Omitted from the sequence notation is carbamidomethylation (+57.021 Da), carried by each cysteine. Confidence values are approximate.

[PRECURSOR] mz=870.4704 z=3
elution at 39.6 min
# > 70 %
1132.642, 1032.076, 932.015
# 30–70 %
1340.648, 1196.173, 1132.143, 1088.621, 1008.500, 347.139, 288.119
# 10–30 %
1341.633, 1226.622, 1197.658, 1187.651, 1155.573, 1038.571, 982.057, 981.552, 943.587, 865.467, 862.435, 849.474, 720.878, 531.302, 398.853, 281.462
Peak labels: y4 = 531.302, y9 = 1038.571, y12^2 = 720.878, y16^2 = 932.015, y17^2 = 981.552, y18^2 = 1032.076, y19^2 = 1088.621, y20^2 = 1132.143, y21^2 = 1196.173, b3 = 347.139, y21-17^2 = 1187.651, y17^2 iso1 = 982.057, y20^2 iso1 = 1132.642
Plausible peptides:
* M[Oxidation]AQSLTVPLLVMRDPAPLEAWVR | 90%
Molecular formula: C117H193N31O32S2
Calculated mass: 2608.3869 Da
Precursor error: +0.9 ppm
Intensity explained: 65%
Backbone bonds with an ion: 9 of 22
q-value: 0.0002
From protein: Universal stress family protein (MXAN_7164, Q1CWE6)
Likely interfering peptide: SEALNAFGNDAVYIEK (2+, m/z 870.93): b3 = 288.119, y9 = 1008.500, y10 = 1155.573, y12 = 1340.648

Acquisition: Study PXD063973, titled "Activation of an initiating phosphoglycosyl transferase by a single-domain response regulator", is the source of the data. The sample comes from Myxococcus xanthus DK 1622. Sample details: strain: DK1622 background; material: cells. Enzyme: trypsin. Instrument: Orbitrap Exploris 480 (fragmentation by HCD).